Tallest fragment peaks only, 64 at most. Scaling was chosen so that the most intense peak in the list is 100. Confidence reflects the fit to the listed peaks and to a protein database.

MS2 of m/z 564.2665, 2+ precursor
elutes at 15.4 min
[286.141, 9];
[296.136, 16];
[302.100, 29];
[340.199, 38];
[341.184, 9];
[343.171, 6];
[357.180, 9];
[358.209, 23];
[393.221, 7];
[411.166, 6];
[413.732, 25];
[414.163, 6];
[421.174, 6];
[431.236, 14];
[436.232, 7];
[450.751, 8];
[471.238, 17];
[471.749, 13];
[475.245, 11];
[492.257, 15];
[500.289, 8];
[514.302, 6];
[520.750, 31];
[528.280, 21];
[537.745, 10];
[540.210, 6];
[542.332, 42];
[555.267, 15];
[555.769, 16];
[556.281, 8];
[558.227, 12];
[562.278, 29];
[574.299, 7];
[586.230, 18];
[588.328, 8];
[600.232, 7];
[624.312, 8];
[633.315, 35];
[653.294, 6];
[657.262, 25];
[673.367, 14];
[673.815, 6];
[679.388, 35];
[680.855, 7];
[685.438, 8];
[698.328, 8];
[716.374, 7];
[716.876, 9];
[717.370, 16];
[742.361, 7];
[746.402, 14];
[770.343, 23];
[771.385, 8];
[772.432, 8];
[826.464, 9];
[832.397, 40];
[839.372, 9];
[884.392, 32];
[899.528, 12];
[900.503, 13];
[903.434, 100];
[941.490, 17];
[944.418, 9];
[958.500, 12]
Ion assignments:
475.245	y3 +WNR
588.328	y4 +I
717.370	y5 +E
832.397	y6 +D
903.434	y7 +A
520.750	y8²⁺ +H
296.136	b3 +SHA
411.166	b4 +D
540.210	b5 +E
653.294	b6 +I
839.372	b7 +W
555.267	parent-H2O²⁺
555.769	parent-H2O²⁺ 13C
Assignment: SHADEIWNR
Certainty: near certain, 99%
Modifications: none; Formula: C48H70N16O16; Theoretical neutral mass: 1126.5156 Da; Protein match: LysM domain protein (MXAN_0563, Q1DEU1); Residues: 174-182; Specificity: one end was not made by the enzyme; Residues the ladder does not order: N8-R9

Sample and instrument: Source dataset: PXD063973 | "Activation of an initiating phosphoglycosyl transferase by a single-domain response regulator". The biological source of the sample is Myxococcus xanthus DK 1622. The study asks how the phosphorylated single-domain response regulator EpsW activates exopolysaccharide biosynthesis in Myxococcus xanthus. It compares whole-cell proteomes of an epsW deletion mutant and wild type, and uses MiniTurbo proximity labelling (mTurbo-EpsW versus an sfGFP-mTurbo control) in wild type, difE and difD difG mutant backgrounds to find EpsW interaction partners. Digestion enzyme: trypsin. Fragment spectra were generated by HCD and measured on Orbitrap Exploris 480.